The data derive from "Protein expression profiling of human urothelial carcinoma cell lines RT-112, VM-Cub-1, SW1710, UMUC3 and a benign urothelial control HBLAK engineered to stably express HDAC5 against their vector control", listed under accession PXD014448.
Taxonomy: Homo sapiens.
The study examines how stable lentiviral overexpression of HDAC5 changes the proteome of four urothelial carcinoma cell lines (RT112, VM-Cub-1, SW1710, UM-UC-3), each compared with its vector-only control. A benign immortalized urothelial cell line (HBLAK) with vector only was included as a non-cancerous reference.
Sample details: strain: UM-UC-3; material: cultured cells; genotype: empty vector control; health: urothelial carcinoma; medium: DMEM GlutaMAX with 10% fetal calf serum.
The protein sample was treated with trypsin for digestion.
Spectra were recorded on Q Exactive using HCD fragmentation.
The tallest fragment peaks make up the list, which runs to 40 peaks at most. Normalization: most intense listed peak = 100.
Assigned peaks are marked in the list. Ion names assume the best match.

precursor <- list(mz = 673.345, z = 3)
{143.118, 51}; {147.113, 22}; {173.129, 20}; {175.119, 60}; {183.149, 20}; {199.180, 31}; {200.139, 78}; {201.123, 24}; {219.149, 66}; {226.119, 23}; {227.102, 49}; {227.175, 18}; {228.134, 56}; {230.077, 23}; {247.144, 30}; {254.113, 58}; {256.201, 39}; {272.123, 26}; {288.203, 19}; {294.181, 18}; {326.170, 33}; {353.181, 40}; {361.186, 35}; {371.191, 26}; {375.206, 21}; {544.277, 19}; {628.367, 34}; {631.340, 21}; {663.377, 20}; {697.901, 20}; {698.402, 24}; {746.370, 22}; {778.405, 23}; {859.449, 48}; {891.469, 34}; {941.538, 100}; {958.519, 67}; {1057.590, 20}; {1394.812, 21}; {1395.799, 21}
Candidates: no peptide assigned